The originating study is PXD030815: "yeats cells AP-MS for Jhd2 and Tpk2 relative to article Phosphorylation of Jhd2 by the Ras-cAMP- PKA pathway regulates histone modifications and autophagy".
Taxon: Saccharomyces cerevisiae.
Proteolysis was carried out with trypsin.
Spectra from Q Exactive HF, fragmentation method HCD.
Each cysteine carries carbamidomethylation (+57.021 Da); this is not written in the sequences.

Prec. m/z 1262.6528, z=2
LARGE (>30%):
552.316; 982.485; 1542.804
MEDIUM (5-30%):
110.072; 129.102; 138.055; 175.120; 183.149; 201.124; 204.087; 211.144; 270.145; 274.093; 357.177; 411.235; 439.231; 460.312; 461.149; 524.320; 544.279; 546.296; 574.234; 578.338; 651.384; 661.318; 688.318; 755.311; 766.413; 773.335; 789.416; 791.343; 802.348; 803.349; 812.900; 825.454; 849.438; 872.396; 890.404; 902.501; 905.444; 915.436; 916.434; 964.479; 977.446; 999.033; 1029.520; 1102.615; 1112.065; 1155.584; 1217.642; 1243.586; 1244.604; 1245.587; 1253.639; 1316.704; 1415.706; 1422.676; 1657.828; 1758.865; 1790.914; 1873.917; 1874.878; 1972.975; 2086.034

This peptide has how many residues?
It has 22 residues.

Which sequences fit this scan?
ITSHLVDTDPEVDSIIKDEIER
Probability: 0.90

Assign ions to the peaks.
y13+ (1542.804); b9+ (982.485); b5+ (552.316); y9+ (1102.615); b6+ (651.384); b4+ (439.231); y16+ (1873.917); b7+ (766.413); prec-H2O++ (1253.639); y17+ (1972.975); y15+ (1758.865); y4+ (546.296); a5+ (524.320); b9-H2O+ (964.479); y14+ (1657.828); y5+ (661.318); y20++ (1155.584); y6+ (789.416); y19++ (1112.065); y1+ (175.120); b13+ (1422.676); y7+ (902.501); y10+ (1217.642); imm(H) (110.072); a4+ (411.235); internal SI (201.124); y11+ (1316.704); b8-H2O+ (849.438)

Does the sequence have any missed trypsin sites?
1 missed, following K17.

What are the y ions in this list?
y1, y4, y5, y6, y7, y9, y10, y11, y13, y14, y15, y16, y17, y19 and y20.

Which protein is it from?
Serine hydroxymethyltransferase, cytosolic (SHM2, P37291), residues 13 to 34.